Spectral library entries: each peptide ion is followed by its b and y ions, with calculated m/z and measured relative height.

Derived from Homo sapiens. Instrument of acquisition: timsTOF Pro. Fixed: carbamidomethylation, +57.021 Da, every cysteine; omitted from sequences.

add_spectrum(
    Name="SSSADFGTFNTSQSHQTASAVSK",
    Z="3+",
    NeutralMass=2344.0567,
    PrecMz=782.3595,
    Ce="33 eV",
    msms=[(448.167, 73, "b5"), (464.746, 91, "y9^2"), (491.282, 41, "y5"), (595.236, 48, "b6"), (615.807, 47, "y12^2"), (652.257, 62, "b7"), (666.331, 48, "y13^2"), (723.353, 55, "y14^2"), (777.826, 33, "b15^2"), (796.887, 100, "y15^2"), (847.411, 54, "y16^2"), (875.921, 72, "y17^2"), (928.485, 40, "y9"), (949.456, 65, "y18^2"), (1006.969, 52, "y19^2"), (1042.488, 65, "y20^2"), (1086.004, 56, "y21^2"), (1143.575, 36, "y11"), (1331.655, 87, "y13")]
)

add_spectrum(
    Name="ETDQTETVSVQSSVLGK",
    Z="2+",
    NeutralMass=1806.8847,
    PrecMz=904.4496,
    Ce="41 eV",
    msms=[(718.409, 100, "y7"), (904.389, 40, "b8"), (904.510, 29, "y9"), (991.421, 40, "b9"), (1003.578, 72, "y10"), (1104.626, 14, "y11")]
)

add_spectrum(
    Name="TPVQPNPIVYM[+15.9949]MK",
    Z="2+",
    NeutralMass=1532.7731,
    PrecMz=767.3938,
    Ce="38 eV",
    msms=[(426.235, 100, "b4"), (588.252, 59, "y4"), (687.320, 88, "y5"), (897.457, 72, "y7"), (1108.553, 78, "y9"), (1236.612, 81, "y10"), (1335.680, 88, "y11")]
)

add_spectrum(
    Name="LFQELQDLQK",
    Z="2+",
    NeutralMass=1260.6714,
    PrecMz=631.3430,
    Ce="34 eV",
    msms=[(275.171, 67, "y2"), (388.255, 77, "y3"), (503.282, 51, "y4"), (518.261, 43, "b4"), (631.341, 43, "y5"), (631.345, 68, "b5"), (744.425, 98, "y6"), (873.468, 41, "y7"), (874.430, 56, "b7"), (1001.526, 100, "y8"), (1148.595, 43, "y9")]
)

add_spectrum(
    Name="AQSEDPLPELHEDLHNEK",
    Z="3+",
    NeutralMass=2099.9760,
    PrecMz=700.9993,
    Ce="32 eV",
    msms=[(390.198, 77, "y3"), (527.257, 40, "y4"), (632.302, 32, "y10^2"), (680.828, 52, "y11^2"), (785.897, 100, "y13^2"), (951.447, 31, "y16^2"), (1021.470, 34, "y8"), (1360.649, 44, "y11")]
)

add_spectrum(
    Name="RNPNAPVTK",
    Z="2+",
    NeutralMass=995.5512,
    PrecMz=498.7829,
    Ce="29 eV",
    msms=[(347.229, 40, "y3"), (444.282, 44, "y4"), (482.247, 48, "b4"), (553.284, 100, "b5"), (726.414, 43, "y7"), (749.405, 84, "b7"), (850.453, 5, "b8")]
)

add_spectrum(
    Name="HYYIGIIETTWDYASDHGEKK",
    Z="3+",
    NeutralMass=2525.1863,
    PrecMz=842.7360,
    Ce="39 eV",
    msms=[(275.208, 72, "y2"), (301.130, 8, "b2"), (404.250, 59, "y3"), (436.217, 31, "y8^2"), (461.272, 68, "y4"), (464.193, 37, "b3"), (575.262, 72, "y10^2"), (577.277, 99, "b4"), (596.306, 94, "b10^2"), (598.331, 62, "y5"), (634.298, 63, "b5"), (668.302, 92, "y11^2"), (718.826, 75, "y12^2"), (747.382, 61, "b6"), (769.350, 72, "y13^2"), (800.390, 41, "y7"), (860.466, 81, "b7"), (871.427, 34, "y8"), (890.413, 96, "y15^2"), (946.955, 34, "y16^2"), (975.466, 45, "y17^2"), (989.509, 48, "b8"), (1032.008, 85, "y18^2"), (1033.468, 60, "b17^2"), (1034.490, 52, "y9"), (1090.557, 61, "b9"), (1113.539, 81, "y19^2"), (1126.500, 100, "b19^2"), (1149.517, 82, "y10"), (1190.548, 73, "b20^2"), (1191.604, 23, "b10"), (1195.071, 74, "y20^2"), (1436.644, 40, "y12"), (1537.692, 66, "y13")]
)

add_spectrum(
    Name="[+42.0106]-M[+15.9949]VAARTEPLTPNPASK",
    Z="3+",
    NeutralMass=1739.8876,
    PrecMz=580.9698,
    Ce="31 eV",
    msms=[(414.235, 14, "y8^2"), (431.196, 25, "b4"), (564.790, 60, "b10^2"), (613.316, 50, "b11^2"), (613.330, 9, "y6"), (670.337, 41, "b12^2"), (688.345, 33, "b6"), (714.378, 83, "y7"), (827.462, 48, "y8"), (914.440, 100, "b8"), (1027.524, 39, "b9")]
)

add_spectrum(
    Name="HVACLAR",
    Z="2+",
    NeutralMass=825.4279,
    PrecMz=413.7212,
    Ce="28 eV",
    msms=[(468.202, 21, "b4"), (519.271, 5, "y4"), (581.286, 11, "b5"), (590.308, 100, "y5"), (689.376, 48, "y6")]
)